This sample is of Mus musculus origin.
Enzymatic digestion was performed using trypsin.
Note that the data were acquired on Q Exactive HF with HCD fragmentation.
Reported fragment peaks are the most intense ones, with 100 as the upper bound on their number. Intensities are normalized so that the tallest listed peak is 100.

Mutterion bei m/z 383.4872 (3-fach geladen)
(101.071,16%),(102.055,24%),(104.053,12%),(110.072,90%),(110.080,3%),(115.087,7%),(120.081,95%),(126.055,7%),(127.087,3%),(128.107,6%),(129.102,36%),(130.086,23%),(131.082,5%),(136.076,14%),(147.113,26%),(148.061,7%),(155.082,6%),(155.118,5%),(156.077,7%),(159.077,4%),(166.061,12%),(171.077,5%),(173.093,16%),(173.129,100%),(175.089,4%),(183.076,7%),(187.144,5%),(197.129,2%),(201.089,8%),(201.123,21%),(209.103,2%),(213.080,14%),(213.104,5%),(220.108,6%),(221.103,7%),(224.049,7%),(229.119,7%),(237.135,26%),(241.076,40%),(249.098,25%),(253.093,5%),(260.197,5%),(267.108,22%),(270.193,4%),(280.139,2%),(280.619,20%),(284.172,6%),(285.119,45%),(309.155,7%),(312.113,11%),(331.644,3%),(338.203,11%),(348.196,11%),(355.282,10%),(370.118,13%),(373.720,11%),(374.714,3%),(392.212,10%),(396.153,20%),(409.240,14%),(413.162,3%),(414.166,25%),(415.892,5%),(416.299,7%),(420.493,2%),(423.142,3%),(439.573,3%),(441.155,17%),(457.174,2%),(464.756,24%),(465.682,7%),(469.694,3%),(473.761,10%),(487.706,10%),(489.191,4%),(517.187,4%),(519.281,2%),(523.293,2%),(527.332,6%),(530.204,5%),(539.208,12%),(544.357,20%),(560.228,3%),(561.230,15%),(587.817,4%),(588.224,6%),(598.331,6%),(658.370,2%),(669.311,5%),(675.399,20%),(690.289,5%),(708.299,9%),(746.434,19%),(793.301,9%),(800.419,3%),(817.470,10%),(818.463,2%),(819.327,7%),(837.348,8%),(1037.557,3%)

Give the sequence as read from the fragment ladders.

With a charge of 3+, the precursor at m/z 383.4872 amounts to 1147.440 Da as a neutral molecule.

y series, reading in from the C-terminus, initial value water plus a proton (19.018):
y1 148.061: +129.043 = E
y2 285.119: +137.058 = H
y3 414.166: +129.047 = E
y4 561.230: +147.064 = F
y5 708.299: +147.069 = F
y6 837.348: +129.049 = E
From the last y ion to the intact peptide (MH+): 311.10 = residues not identified by this step

With a proton (1.007) as the starting point, the b ladder from the N-terminus reads:
b? 312.113: +311.106 = residues not identified by this step
b? 441.155: +129.042 = E
b? 588.224: +147.069 = F

Result: [311.106]EFFEHE, incomplete where a mass is shown.

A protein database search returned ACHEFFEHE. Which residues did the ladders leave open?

311.106: ACH, 311.105 by calculation
Whole peptide: calculated 1147.439 Da, measured 1147.440.

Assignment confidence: near certain
Peak assignments: 148.06 = y_1+ +E, 285.12 = y_2+ +H, 414.17 = y_3+ +E, 561.23 = y_4+ +F, 708.30 = y_5+ +F, 837.35 = y_6+ +E, 487.71 = y_7++ +H, 539.21 = y_8++ +C, 312.11 = b_3+ +ACH, 441.16 = b_4+ +E, 588.22 = b_5+ +F, 267.11 = y_2-H2O+, 396.15 = y_3-H2O+, 690.29 = y_5-H2O+, 819.33 = y_6-H2O+, 530.20 = y_8-H2O++, 423.14 = b_4-H2O+, 413.16 = a_4+, 560.23 = a_5+, 370.12 = int CHE, 517.19 = int CHEF, 102.06 = imm E, 110.07 = imm H, 120.08 = imm F